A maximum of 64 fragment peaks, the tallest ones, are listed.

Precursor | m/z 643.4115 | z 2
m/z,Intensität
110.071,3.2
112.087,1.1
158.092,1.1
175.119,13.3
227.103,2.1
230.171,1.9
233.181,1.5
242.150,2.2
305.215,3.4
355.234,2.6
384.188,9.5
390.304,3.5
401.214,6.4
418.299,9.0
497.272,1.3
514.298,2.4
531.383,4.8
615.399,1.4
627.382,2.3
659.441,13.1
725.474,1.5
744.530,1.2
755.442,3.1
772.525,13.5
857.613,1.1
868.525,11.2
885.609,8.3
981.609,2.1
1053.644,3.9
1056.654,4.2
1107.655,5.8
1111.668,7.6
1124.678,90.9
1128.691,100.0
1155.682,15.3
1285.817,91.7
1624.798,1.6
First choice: (tmtpro)-ILQLLPER
Assignment confidence: high
Lower-ranked matches: none in contention
Modified residues: a TMTpro tag on the N-terminus; Elemental formula: C53[13C]7H105N13[15N]2O15; Theoretical neutral mass: 1284.8090 Da; Precursor error: -0.4 ppm; Backbone bonds with an ion: 6 of 7; Observed mass: 1284.808 Da
Annotation: Imm-R-NH3 at 112.09 | y(1)-NH3 at 158.09 | y(1) at 175.12 | intact tag at 305.22 | internal LQL at 355.23 | y(3)-NH3 at 384.19 | a(1) at 390.30 | y(3) at 401.21 | b(1) at 418.30 | y(4)-NH3 at 497.27 | y(4) at 514.30 | b(2) at 531.38 | y(5) at 627.38 | b(3) at 659.44 | a(4) at 744.53 | y(6) at 755.44 | b(4) at 772.53 | a(5) at 857.61 | y(7) at 868.53 | b(5) at 885.61 | prec at 1285.82

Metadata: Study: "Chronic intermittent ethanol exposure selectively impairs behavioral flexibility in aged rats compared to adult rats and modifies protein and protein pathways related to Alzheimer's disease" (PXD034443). The sample under study is from Rattus norvegicus. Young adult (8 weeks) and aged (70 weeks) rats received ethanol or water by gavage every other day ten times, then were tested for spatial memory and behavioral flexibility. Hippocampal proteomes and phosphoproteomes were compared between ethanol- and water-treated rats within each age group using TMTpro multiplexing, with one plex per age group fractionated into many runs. Recorded for this sample: material: hippocampus; time: aged (70 weeks old at start); tmt mix: ethanol gavage and water gavage rats; fraction: 5. Proteins were digested with trypsin. Source instrument: Q Exactive HF.